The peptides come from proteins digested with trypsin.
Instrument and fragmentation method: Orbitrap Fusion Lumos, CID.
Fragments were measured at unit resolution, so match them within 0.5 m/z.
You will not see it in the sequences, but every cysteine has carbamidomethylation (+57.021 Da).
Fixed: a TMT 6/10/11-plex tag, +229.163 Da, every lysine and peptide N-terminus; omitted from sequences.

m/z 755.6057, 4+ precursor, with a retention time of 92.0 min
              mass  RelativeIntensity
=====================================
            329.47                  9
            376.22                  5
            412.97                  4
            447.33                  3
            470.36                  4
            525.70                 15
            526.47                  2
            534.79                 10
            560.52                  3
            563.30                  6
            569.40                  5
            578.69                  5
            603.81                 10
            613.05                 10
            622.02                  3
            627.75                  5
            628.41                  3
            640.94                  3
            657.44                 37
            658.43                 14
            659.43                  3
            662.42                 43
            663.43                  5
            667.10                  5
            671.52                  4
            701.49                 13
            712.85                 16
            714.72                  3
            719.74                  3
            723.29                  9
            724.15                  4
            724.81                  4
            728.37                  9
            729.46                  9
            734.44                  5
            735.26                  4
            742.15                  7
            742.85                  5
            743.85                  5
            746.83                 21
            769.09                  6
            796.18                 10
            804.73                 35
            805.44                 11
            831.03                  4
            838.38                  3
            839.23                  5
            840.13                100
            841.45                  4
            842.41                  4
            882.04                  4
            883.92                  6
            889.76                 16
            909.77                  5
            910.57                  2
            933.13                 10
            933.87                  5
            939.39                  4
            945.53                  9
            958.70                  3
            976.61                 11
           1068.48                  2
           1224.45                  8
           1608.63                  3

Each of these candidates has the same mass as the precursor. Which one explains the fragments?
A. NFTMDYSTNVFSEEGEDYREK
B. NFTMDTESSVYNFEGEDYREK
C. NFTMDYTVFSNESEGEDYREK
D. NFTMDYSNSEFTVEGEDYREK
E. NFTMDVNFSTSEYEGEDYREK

B.

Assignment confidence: firm
Peak identities: 376.22 [y_1], 412.97 [y_4 2+], 534.79 [y_6 2+ or b_7 2+], 563.30 [y_7 2+], 662.42 [b_10-H2O 2+], 671.52 [b_10 2+], 701.49 [y_9 2+], 723.29 [b_4], 724.15 [b_4 iso1], 728.37 [y_16 3+], 743.85 [b_11-H2O 2+], 838.38 [b_5], 840.13 [y_11 2+], 889.76 [y_12 2+], 933.13 [y_13 2+], 976.61 [y_14 2+ or b_15 2+], 1224.45 [b_9-H2O]